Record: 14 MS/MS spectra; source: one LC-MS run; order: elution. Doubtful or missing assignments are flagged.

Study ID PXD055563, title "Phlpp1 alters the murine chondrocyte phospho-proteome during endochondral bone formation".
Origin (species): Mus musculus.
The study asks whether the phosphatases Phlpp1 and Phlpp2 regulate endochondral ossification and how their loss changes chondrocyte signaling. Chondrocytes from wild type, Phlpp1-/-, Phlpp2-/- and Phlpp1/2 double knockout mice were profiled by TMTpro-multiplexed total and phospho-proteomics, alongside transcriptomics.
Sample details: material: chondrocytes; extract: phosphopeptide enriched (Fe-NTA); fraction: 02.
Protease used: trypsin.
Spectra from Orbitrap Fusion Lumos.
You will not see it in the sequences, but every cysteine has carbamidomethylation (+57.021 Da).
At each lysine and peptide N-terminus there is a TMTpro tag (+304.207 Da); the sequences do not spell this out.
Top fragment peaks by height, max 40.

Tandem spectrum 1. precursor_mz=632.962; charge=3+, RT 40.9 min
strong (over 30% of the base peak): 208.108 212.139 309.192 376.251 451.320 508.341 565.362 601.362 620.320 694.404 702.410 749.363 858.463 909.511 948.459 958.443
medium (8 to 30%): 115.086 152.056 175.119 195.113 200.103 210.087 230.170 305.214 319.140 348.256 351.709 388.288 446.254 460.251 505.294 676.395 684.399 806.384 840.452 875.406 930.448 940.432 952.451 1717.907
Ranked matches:
1. AEDEGS[+79.9663]TEEGGK: 80%
2. AEDEGST[+79.9663]EEGGK: 15%
From protein: Transcription elongation factor A protein-like 5 (Tceal5, Q8CCT4)
Ion assignments under the best match:
305.214	tag ion
348.256	a1
376.251	b1
451.320	y1
505.294	b2
508.341	y2
565.362	y3
620.320	b3
676.395	y4-H2O
694.404	y4
749.363	b4
806.384	b5
875.406	b6-H3PO4

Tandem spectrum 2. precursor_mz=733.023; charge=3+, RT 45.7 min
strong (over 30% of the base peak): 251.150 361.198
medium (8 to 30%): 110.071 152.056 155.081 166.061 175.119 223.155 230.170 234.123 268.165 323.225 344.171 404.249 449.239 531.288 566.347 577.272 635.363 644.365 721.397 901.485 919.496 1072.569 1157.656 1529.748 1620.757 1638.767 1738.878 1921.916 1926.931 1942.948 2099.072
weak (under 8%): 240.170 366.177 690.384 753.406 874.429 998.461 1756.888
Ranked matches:
1. NRDS[+79.9663]DKTDTDWR: 85%
2. another sequence or form: 15%
Monoisotopic mass: 2196.0458 Da | Backbone bonds with an ion: 4 of 11 | From protein: Eukaryotic translation initiation factor 4B (Eif4b, Q8BGD9) | Residues the ladder does not order: N1-D3, S4-D8, T9-D10
Ion assignments:
175.119	y1
344.171	y2-NH3
361.198	y2
577.272	y4
690.384	b3
874.429	b5-H3PO4
1738.878	b10-H3PO4

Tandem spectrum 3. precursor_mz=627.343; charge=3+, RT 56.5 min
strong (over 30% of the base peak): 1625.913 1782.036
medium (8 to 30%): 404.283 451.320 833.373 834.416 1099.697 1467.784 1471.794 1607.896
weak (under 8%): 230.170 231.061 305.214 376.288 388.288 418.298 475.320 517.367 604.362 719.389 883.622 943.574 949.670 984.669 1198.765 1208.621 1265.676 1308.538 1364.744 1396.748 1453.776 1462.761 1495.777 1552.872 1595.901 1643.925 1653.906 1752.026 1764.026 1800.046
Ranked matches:
1. LVKPSSSSS[+79.9663]GSR: 20%
2. LVKPSSSS[+79.9663]SGSR: 15%
3. LVKPSSS[+79.9663]SSGSR: 15%
4. LVKPSSSSSGS[+79.9663]R: 15%
5. another sequence or form: 35%
Ion assignments under the best match:
305.214	tag ion
418.298	b1
517.367	b2
833.373	y9-H3PO4
949.670	b3
1265.676	y10-H3PO4
1364.744	y11-H3PO4
1607.896	b11-H3PO4

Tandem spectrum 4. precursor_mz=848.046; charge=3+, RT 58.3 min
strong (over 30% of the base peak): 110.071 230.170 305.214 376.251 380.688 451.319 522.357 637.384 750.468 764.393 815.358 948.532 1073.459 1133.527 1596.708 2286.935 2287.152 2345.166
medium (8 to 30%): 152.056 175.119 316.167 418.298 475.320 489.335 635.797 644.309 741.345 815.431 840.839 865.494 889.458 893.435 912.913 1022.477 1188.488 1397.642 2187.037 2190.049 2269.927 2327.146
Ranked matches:
1. AVES[+79.9663]TDEDHQT[+79.9663]DLDAK: 75%
2. AVEST[+79.9663]DEDHQT[+79.9663]DLDAK: 25%
From protein: HIRA-interacting protein 3 (Hirip3, Q8BLH7)
Ion assignments under the best match:
110.071	imm(H)
305.214	tag ion
376.251	b1
451.319	y1
475.320	b2
522.357	y2
635.797	b9-H3PO4++
637.384	y3
750.468	y4
865.494	y5
889.458	b6-H3PO4
948.532	y6-H3PO4
1133.527	b8-H3PO4

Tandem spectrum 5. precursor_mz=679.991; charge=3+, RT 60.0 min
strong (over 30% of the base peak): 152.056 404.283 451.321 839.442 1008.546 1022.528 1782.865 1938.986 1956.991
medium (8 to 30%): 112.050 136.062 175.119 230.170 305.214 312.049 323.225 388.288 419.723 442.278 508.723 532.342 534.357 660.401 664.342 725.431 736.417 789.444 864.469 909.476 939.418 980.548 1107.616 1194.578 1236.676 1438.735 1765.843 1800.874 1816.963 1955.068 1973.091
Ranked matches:
1. TRS[+79.9663]DGDASSLGTFPSR: 70%
2. T[+79.9663]RSDGDASSLGTFPSR: 20%
From protein: ArfGAP with GTPase domain, ankyrin repeat and PH domain 3 (Agap3, A0A0G2JDW1)
Ion assignments under the best match:
175.119	y1
305.214	tag ion
508.723	b6++
664.342	y6
1022.528	y10
1194.578	y12

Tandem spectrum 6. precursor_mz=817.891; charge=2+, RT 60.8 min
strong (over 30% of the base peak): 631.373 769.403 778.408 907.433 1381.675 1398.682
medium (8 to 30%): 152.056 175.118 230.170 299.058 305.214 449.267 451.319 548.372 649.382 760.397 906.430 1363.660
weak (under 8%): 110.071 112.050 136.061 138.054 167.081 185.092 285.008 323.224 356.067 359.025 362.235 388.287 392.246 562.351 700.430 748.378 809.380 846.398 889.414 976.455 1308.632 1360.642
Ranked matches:
1. GSLS[+79.9663]PPSSAYER: 99%
Monoisotopic mass: 1633.7674 Da | Backbone bonds with an ion: 6 of 11 | From protein: Histone-lysine N-methyltransferase SETD2 (Setd2, E9Q5F9) | Residues the ladder does not order: P6-E11
Ion assignments:
175.118	y1
305.214	tag ion
362.235	b1
449.267	b2
562.351	b3
631.373	b4-H3PO4
809.380	y7
906.430	y8

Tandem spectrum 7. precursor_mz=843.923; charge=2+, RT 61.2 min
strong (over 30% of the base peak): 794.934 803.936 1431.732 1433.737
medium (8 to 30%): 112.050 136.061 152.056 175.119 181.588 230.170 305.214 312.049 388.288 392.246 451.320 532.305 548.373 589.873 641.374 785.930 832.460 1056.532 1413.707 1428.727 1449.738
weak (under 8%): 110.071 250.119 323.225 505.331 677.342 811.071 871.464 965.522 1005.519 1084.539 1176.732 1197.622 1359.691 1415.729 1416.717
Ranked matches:
1. SLSGS[+79.9663]TEGPAAAVR: 60%
2. SLS[+79.9663]GSTEGPAAAVR: 30%
From protein: MKIAA4127 protein (Bltp3a, Q570Z6)
Ion assignments under the best match:
175.119	y1
305.214	tag ion
392.246	b1
505.331	b2
641.374	y7
794.934	p-H3PO4++
871.464	y9
1005.519	b8-H3PO4
1084.539	y12-H3PO4
1197.622	y13-H3PO4

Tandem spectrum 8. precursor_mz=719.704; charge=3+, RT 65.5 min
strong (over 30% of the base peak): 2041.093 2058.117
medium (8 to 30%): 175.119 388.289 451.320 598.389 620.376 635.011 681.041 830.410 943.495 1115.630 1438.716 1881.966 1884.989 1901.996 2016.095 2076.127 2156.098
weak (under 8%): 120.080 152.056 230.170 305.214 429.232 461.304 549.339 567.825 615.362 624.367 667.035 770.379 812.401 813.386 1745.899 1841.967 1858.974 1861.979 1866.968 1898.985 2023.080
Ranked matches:
1. RS[+79.9663]SGLISELPSEEGRR: 20%
2. RSSGLIS[+79.9663]ELPSEEGRR: 20%
3. RSS[+79.9663]GLISELPSEEGRR: 20%
4. another sequence or form: 40%
Ion assignments under the best match:
175.119	y1
305.214	tag ion
615.362	b9-H3PO4++
812.401	y7-H2O
813.386	y7-NH3
830.410	y7
943.495	y8
1884.989	b15-H3PO4

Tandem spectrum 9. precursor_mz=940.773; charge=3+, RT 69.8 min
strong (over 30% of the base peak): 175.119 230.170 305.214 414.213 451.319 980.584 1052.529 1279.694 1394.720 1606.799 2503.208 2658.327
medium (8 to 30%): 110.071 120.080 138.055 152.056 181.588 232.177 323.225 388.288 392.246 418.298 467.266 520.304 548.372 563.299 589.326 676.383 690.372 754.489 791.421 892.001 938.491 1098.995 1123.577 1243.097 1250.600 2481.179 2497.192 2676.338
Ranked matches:
1. SQS[+79.9663]TTFNPDDM[+15.9949]SEPEFKR: 65%
2. SQST[+79.9663]TFNPDDM[+15.9949]SEPEFKR: 15%
3. SQSTT[+79.9663]FNPDDM[+15.9949]SEPEFKR: 15%
From protein: Liprin-beta-1 (Ppfibp1, Q8C8U0)
Ion assignments under the best match:
120.080	imm(F)
175.119	y1
305.214	tag ion
392.246	b1
520.304	b2
589.326	b3-H3PO4
690.372	b4-H3PO4
754.489	y3
791.421	b5-H3PO4
938.491	b6-H3PO4
980.584	y5
1052.529	b7-H3PO4
1279.694	y8-CH4SO
1394.720	y9-CH4SO
1606.799	y11-CH4SO

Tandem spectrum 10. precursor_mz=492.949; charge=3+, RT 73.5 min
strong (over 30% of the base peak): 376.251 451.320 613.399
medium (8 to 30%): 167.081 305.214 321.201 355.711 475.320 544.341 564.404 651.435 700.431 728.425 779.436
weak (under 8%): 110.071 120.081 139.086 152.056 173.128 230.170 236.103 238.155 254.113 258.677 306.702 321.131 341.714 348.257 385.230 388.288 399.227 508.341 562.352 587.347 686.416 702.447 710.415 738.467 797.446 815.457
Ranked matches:
1. AVS[+79.9663]PSSLK: 98%
Monoisotopic mass: 1475.8246 Da | Backbone bonds with an ion: 6 of 7 | From protein: Microtubule-associated protein (Map4, A0A0G2JFH2) | Residues the ladder does not order: S3-P4
Ion assignments:
305.214	tag ion
348.257	a1
376.251	b1
451.320	y1
475.320	b2
544.341	b3-H3PO4
564.404	y2
651.435	y3
728.425	b5-H3PO4
738.467	y4
815.457	b6-H3PO4

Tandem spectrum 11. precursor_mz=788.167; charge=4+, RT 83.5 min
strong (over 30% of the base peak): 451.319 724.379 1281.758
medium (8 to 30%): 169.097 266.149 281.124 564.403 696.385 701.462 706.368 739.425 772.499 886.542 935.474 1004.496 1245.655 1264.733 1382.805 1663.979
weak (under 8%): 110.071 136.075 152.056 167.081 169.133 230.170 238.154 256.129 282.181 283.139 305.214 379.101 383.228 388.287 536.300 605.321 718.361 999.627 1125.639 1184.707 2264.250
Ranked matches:
1. GSSSTPNS[+79.9663]PVTSPALTPGQINAHLK: 60%
2. GSSSTPNSPVTS[+79.9663]PALTPGQINAHLK: 35%
From protein: Inactive tyrosine-protein kinase PEAK1 (Peak1, Q69Z38)
Ion assignments under the best match:
110.071	imm(H)
169.097	internal PA
256.129	internal SPA
282.181	internal PAL
283.139	internal PGQ
305.214	tag ion
379.101	internal PNS[+79.9663]
383.228	internal PALT
451.319	y1
536.300	b3
564.403	y2
605.321	b4-H2O
696.385	a5
701.462	y3
706.368	b5-H2O
724.379	b5
772.499	y4
886.542	y5
935.474	b7
999.627	y6
1004.496	b8-H3PO4
1184.707	y8
1264.733	y9-NH3
1281.758	y9
1382.805	y10
1663.979	y13

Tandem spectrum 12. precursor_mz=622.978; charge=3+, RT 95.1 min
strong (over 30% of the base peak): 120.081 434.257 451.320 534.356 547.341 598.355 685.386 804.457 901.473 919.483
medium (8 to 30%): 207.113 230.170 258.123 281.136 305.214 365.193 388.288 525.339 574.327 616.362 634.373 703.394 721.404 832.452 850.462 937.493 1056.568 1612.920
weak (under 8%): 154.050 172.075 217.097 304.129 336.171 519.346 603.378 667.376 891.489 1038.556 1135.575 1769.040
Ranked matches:
1. ELSSFS[+79.9663]FSM[+15.9949]K: 95%
2. ELSS[+79.9663]FSFSM[+15.9949]K: 5%
Monoisotopic mass: 1865.9131 Da | Backbone bonds with an ion: 8 of 9 | From protein: Rho GTPase-activating protein 7 (Dlc1, Q9R0Z9) | Residues the ladder does not order: F5-S6
Ion assignments under the best match:
120.081	imm(F)
305.214	tag ion
434.257	b1
451.320	y1
519.346	a2
534.356	y2-CH4SO
547.341	b2
598.355	y2
616.362	b3-H2O
634.373	b3
667.376	y3-H2O
685.386	y3
703.394	b4-H2O
721.404	b4
832.452	y4
850.462	b5-H2O
901.473	y5-H3PO4
937.493	b6-H3PO4
1135.575	y7-H3PO4

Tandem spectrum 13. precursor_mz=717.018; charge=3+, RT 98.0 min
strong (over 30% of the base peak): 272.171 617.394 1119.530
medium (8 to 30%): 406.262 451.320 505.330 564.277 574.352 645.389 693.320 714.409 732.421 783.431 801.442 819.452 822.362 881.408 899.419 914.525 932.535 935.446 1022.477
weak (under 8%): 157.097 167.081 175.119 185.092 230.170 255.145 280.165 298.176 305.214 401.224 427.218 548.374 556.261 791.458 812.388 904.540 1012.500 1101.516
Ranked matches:
1. TVS[+79.9663]ASSLPSLEEYEPR: 98%
Monoisotopic mass: 2148.0312 Da | Backbone bonds with an ion: 10 of 15 | From protein: Probable helicase with zinc finger domain (Helz, Q6DFV5) | Residues the ladder does not order: S3-L7, Y13-E14
Ion assignments:
157.097	internal PS-CO
167.081	internal PS-H2O
175.119	y1
185.092	internal PS
255.145	y2-NH3
272.171	y2
280.165	internal SLP-H2O
298.176	internal SLP
305.214	tag ion
406.262	b1
427.218	internal PSLE
505.330	b2
556.261	internal PSLEE
564.277	y4
574.352	b3-H3PO4
645.389	b4-H3PO4
693.320	y5
732.421	b5-H3PO4
812.388	b5-H2O
819.452	b6-H3PO4
822.362	y6
899.419	b6-H2O
932.535	b7-H3PO4
935.446	y7
1012.500	b7-H2O
1022.477	y8
1101.516	y9-H2O
1119.530	y9

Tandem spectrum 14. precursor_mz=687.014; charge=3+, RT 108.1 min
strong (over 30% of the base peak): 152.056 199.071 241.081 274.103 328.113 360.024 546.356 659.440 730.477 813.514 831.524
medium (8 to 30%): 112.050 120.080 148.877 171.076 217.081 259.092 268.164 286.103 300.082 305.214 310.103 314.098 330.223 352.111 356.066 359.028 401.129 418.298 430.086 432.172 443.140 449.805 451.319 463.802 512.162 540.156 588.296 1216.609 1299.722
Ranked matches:
1. LQLATLEAGSVAAGTGS[+79.9663]E: 85%
2. another sequence or form: 15%
Monoisotopic mass: 2058.0207 Da | Backbone bonds with an ion: 5 of 17 | From protein: Transmembrane protein 238 (Tmem238, A9JSM3) | Residues the ladder does not order: L6-E18
Ion assignments:
217.081	y2-H3PO4
274.103	y3-H3PO4
305.214	tag ion
418.298	b1
432.172	y5-H3PO4
546.356	b2
659.440	b3
730.477	b4
813.514	b5-H2O
831.524	b5